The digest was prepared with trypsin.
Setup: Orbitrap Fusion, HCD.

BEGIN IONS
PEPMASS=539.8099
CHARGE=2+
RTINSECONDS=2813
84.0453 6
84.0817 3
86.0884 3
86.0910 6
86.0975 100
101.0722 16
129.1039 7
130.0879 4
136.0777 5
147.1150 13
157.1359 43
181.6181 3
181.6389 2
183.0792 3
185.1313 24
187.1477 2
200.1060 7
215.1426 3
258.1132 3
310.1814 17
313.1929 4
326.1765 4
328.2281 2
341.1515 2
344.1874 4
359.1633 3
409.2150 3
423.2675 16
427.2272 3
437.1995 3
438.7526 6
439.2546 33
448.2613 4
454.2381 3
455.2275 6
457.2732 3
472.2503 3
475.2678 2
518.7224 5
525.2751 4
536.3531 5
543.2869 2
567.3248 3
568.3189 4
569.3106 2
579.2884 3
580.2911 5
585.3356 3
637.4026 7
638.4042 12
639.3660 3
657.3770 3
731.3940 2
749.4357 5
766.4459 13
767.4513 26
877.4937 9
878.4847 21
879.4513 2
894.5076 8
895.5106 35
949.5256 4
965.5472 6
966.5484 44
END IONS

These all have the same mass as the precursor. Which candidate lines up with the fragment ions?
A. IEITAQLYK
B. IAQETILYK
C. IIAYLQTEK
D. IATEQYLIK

Option B.

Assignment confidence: very high
Ion assignments: 86.0975 [imm L/I], 157.1359 [a2], 185.1313 [b2], 310.1814 [y2], 423.2675 [y3], 101.0722 [imm Q], 147.1150 [y1], 766.4459 [y6], 894.5076 [y7], 637.4026 [y5], 200.1060 [int(AQ)], 129.1039 [y1-H2O], 84.0453 [imm E-H2O], 965.5472 [y8], 438.7526 [y7-H2O²⁺], 136.0777 [imm Y], 536.3531 [y4], 313.1929 [b3], 344.1874 [int(ETI)], 130.0879 [y1-NH3], 326.1765 [int(ETI-H2O)], 525.2751 [b5-H2O], 258.1132 [int(QE)], 359.1633 [int(QET)], 215.1426 [int(TI)], 457.2732 [int(ETIL)], 472.2503 [int(QETI)], 84.0817 [imm K-NH3], 187.1477 [int(TI-CO)], 341.1515 [int(QET-H2O)], 543.2869 [b5], 328.2281 [int(TIL)]